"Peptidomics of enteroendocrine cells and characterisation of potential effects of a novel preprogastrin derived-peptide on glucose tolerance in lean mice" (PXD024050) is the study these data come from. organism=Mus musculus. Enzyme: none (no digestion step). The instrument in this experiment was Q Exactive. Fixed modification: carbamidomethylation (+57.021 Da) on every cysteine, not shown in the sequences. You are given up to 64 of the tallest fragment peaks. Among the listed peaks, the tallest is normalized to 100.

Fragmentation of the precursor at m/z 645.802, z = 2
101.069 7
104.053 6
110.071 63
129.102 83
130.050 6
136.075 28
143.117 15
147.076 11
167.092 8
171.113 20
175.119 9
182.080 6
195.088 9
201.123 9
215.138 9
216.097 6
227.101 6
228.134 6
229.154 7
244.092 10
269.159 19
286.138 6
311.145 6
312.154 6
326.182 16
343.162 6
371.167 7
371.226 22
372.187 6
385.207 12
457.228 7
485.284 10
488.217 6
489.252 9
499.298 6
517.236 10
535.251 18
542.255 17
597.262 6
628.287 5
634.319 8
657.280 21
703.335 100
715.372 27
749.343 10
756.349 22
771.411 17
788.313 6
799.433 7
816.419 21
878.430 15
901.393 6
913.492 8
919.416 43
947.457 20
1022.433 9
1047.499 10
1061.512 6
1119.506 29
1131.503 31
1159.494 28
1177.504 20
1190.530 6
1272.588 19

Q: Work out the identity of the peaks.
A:
mz,ion
269.159,y2
326.182,y3
542.255,y5
657.280,y6
756.349,y7
919.416,y8
1047.499,y9
130.050,b1
244.092,b3
372.187,b4
535.251,b5
634.319,b6
749.343,b7
1022.433,b10
1159.494,b11
901.393,y8-H2O
517.236,b5-H2O
216.097,a3
1131.503,a11
110.071,immonium H
136.075,immonium Y

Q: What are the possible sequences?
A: (+42.01)-SGGKYVDSEGHL [99%]

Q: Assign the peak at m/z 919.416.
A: What appears at m/z 919.416 is y8, namely the last 8 residues (YVDSEGHL), charge 1+.